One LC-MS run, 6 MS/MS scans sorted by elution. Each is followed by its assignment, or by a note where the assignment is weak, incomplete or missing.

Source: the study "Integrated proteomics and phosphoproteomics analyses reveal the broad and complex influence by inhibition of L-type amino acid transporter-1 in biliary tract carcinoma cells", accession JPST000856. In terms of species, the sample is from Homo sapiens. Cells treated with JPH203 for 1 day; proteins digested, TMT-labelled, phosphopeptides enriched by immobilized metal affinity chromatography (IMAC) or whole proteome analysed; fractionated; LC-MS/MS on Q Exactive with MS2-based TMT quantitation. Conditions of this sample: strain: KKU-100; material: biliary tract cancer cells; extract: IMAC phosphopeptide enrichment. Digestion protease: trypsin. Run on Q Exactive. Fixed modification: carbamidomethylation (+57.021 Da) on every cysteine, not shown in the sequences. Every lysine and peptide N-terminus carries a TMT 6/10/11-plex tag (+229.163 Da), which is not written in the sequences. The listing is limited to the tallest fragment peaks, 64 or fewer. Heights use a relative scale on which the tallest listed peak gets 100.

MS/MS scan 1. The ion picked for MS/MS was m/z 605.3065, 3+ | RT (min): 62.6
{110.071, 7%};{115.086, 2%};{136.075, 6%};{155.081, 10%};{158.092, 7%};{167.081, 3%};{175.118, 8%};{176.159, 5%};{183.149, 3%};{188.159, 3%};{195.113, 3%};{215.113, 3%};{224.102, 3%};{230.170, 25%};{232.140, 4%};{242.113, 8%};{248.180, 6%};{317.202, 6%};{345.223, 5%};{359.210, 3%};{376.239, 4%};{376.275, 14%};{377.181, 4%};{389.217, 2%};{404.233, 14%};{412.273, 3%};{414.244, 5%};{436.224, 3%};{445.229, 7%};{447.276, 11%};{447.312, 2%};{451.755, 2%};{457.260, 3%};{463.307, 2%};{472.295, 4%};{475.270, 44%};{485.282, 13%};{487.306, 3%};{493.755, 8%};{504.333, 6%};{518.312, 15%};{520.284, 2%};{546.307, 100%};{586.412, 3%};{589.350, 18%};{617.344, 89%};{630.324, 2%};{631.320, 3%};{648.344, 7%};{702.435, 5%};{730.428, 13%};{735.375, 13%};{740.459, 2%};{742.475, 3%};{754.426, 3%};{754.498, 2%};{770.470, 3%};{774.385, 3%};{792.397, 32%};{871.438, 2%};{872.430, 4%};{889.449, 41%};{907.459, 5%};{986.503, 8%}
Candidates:
* SSAAALPPGSYAS(+79.97)LGR - almost certain
PTMs: phosphorylation on S13
Precursor mass error: +0.1 ppm
Cleavages seen: 9 of 15
Species: Homo sapiens
Cleavage: one end was not made by the enzyme
Assigned peaks:
y1 175.118
y2 232.140
y3 345.223
b1 317.202
b2 404.233
b3 475.270
b4 546.307
b5 617.344
b6 730.428
y1-NH3 158.092
y2-NH3 215.113
y4-H3PO4 414.244
y5-H3PO4 485.282
y6-H3PO4 648.344
y7-H3PO4 735.375
y8-H3PO4 792.397
y9-H3PO4 889.449
y9-H3PO4²⁺ 445.229
y10-H3PO4 986.503
y10-H3PO4²⁺ 493.755
b3-H2O 457.260
a2 376.239
a3 447.276
a4 518.312
a5 589.350
a6 702.435
prec²⁺ 907.459
int(PG) 155.081
int(PP) 195.113
int(PGS-H2O) 224.102
int(PGS) 242.113
imm. Y 136.075
intact tag 230.170

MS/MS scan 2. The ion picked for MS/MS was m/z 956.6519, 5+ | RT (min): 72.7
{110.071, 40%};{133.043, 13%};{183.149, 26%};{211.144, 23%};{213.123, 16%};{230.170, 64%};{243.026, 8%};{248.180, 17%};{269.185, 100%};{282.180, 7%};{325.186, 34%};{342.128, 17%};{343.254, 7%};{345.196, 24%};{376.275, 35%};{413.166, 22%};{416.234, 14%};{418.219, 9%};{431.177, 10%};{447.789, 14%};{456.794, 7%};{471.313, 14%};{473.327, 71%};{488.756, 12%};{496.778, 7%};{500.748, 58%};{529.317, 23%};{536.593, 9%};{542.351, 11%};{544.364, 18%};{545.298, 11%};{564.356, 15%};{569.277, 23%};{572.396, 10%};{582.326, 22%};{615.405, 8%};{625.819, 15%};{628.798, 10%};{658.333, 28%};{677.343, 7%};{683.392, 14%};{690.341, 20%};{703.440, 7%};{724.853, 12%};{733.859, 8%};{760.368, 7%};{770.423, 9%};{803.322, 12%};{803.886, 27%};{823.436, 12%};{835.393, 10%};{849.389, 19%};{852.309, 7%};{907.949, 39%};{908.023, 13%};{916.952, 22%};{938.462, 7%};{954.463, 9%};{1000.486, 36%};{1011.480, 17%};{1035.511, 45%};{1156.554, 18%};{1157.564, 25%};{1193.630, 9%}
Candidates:
* DREGPTDHLESACPLNLPLQNNHT(+79.97)AADM(+15.99)YLSPVRS(+79.97)PK as its M+1 isotope - about even
* DREGPTDHLESACPLNLPLQNNHTAADM(+15.99)YLS(+79.97)PVRS(+79.97)PK as its M+1 isotope - less likely
* DREGPTDHLESACPLNLPLQNNHTAADM(+15.99)Y(+79.97)LSPVRS(+79.97)PK as its M+1 isotope - less likely
Species: Homo sapiens
Assigned peaks for the first candidate:
y1 376.275
y2 473.327
y6²⁺ 496.778
b1 345.196
b7 1000.486
b7²⁺ 500.748
b8²⁺ 569.277
b9²⁺ 625.819
b10²⁺ 690.341
b11²⁺ 733.859
b13²⁺ 849.389
b15²⁺ 954.463
b16²⁺ 1011.480
y3-H3PO4 542.351
y6-H3PO4²⁺ 447.789
b11-H2O²⁺ 724.853
b12-H2O²⁺ 760.368
int(PLN) 325.186
imm. H 110.071
imm. C(cam) 133.043
intact tag 230.170

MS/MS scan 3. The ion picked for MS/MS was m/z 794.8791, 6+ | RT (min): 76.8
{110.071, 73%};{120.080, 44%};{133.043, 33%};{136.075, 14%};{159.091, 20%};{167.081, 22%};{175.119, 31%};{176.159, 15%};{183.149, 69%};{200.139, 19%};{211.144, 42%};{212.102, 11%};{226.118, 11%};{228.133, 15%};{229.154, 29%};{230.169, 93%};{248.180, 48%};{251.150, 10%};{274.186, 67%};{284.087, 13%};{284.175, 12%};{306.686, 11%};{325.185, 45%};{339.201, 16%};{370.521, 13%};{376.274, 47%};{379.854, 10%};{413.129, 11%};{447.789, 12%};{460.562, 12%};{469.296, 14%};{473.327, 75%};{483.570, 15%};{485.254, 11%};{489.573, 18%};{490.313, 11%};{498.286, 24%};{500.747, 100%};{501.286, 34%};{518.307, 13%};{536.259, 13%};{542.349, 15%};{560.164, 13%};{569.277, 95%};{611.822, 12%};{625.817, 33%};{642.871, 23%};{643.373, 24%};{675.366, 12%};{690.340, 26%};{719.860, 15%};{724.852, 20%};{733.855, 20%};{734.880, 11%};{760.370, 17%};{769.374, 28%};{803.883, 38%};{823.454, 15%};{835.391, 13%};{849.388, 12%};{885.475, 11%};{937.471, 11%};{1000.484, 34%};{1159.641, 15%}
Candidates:
* DREGPTDHLESACPLNLPLQNNHTAADMYLS(+79.97)PVRS(+79.97)PK as its M+2 isotope - more likely than not
* DREGPTDHLESACPLNLPLQNNHTAADMY(+79.97)LSPVRS(+79.97)PK as its M+2 isotope - less likely
Species: Homo sapiens
Assigned peaks for the first candidate:
y1 376.274
y2 473.327
b2²⁺ 251.150
b7 1000.484
b7²⁺ 500.747
b8²⁺ 569.277
b8³⁺ 379.854
b9²⁺ 625.817
b10²⁺ 690.340
b10³⁺ 460.562
b11²⁺ 733.855
b11³⁺ 489.573
b12²⁺ 769.374
b13²⁺ 849.388
y3-H3PO4 542.349
y6-H3PO4²⁺ 447.789
y10-H3PO4²⁺ 734.880
b11-H2O²⁺ 724.852
b12-H2O²⁺ 760.370
int(PL-CO) 183.149
int(LN-CO) 200.139
int(PL) 211.144
int(LN) 228.133
int(PLN) 325.185
int(PLQ) 339.201
imm. H 110.071
imm. C(cam) 133.043
imm. Y 136.075
intact tag 230.169

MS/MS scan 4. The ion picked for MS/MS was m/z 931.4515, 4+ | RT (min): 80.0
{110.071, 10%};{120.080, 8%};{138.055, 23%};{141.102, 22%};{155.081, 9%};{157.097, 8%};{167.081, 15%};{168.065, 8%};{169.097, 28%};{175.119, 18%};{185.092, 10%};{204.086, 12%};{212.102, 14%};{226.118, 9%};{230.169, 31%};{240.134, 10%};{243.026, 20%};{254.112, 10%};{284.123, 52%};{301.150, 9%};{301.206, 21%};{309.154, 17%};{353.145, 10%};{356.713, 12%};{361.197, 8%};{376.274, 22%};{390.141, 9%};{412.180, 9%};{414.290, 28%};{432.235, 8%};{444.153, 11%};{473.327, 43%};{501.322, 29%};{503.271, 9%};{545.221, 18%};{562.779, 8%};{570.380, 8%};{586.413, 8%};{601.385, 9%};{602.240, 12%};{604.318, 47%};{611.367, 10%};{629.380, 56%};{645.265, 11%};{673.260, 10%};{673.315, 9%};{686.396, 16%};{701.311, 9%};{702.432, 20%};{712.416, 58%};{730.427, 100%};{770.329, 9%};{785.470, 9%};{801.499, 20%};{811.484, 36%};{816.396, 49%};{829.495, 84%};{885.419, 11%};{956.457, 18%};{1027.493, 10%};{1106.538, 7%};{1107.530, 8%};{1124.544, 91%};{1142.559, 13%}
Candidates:
* ALSQTVPSSGTNGVSLPADCTGAVPAAS(+79.97)PDTAAWR as its M+1 isotope - about even
* ALSQTVPSSGTN(+0.98)GVSLPADCTGAVPAAS(+79.97)PDTAAWR - less likely
Species: Homo sapiens
Assigned peaks for the first candidate:
y1 175.119
y2 361.197
y3 432.235
y4 503.271
y5 604.318
y7 816.396
b1 301.206
b2 414.290
b3 501.322
b4 629.380
b5 730.427
b6 829.495
y8-H3PO4 885.419
y9-H3PO4 956.457
y10-H3PO4 1027.493
y11-H3PO4 1124.544
y11-H3PO4²⁺ 562.779
b4-H2O 611.367
b5-H2O 712.416
b6-H2O 811.484
a3 473.327
a4 601.385
a5 702.432
a6 801.499
int(PA-CO) 141.102
int(GV) 157.097
int(PS-H2O) 167.081
int(PA) 169.097
int(PS) 185.092
int(PAA) 240.134
int(PAD) 284.123
int(CTGA) 390.141
int(PADC) 444.153
intact tag 230.169

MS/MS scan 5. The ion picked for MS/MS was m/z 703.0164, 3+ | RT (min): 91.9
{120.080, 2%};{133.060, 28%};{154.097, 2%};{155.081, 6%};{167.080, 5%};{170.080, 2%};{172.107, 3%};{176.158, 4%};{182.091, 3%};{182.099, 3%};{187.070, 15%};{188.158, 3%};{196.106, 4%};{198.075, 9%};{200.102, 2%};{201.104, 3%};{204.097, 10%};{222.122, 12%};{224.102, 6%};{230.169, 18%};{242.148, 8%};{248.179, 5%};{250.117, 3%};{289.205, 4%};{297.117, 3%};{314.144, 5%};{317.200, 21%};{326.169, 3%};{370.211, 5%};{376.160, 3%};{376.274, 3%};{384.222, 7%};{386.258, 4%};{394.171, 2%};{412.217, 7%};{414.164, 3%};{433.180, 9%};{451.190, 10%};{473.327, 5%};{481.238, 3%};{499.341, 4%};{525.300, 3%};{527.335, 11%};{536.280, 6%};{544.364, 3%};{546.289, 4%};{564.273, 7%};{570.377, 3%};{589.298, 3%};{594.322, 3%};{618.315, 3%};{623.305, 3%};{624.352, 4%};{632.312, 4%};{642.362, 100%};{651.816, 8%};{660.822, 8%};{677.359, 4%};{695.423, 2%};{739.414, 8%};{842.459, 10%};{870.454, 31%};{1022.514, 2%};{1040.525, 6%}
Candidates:
* SPLDPMTS(+79.97)PGSGLILQAN - more likely than not
* SPLDPMT(+79.97)SPGSGLILQAN - less likely
* SPLDPMTSPGS(+79.97)GLILQAN - less likely
Species: Homo sapiens
Assigned peaks for the first candidate:
y1 133.060
y2 204.097
b1 317.200
b3 527.335
b4 642.362
b5 739.414
b6 870.454
y2-NH3 187.070
y3-H2O 314.144
b4-H2O 624.352
b8-H3PO4 1040.525
a1 289.205
a2 386.258
a3 499.341
a6 842.459
int(PG) 155.081
int(QA-CO) 172.107
int(QA) 200.102
int(LQ) 242.148
int(PLD) 326.169
int(PGSGL) 412.217
int(PGSGLI) 525.300
intact tag 230.169

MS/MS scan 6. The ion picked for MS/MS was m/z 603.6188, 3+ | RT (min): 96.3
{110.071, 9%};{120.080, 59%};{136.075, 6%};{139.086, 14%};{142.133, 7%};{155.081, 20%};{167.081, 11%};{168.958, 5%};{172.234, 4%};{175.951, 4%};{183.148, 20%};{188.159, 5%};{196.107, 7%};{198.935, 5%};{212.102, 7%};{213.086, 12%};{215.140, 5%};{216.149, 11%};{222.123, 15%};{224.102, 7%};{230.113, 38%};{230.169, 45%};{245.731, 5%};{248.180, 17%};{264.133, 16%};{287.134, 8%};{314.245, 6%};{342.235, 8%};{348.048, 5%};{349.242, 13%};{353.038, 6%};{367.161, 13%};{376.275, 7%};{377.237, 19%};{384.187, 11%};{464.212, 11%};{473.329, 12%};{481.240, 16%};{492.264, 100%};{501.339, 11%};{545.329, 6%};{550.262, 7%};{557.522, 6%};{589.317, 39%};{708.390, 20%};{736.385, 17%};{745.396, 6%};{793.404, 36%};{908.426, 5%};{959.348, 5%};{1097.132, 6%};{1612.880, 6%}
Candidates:
* FDPFGPIGTS(+79.97)PPGPN - highly likely
* FDPFGPIGT(+79.97)SPPGPN - less likely
PTMs: phosphorylation on S10
Precursor mass error: -2.2 ppm
Cleavages seen: 9 of 14
Species: Homo sapiens
Cleavage: one end was not made by the enzyme
Assigned peaks for the first candidate:
y2 230.113
y3 287.134
y4 384.187
y5 481.240
b1 377.237
b2 492.264
b3 589.317
b4 736.385
b5 793.404
y2-H2O 212.102
y2-NH3 213.086
y4-NH3 367.161
y5-NH3 464.212
y6-H3PO4 550.262
a1 349.242
a4 708.390
int(GP) 155.081
imm. F 120.080
intact tag 230.169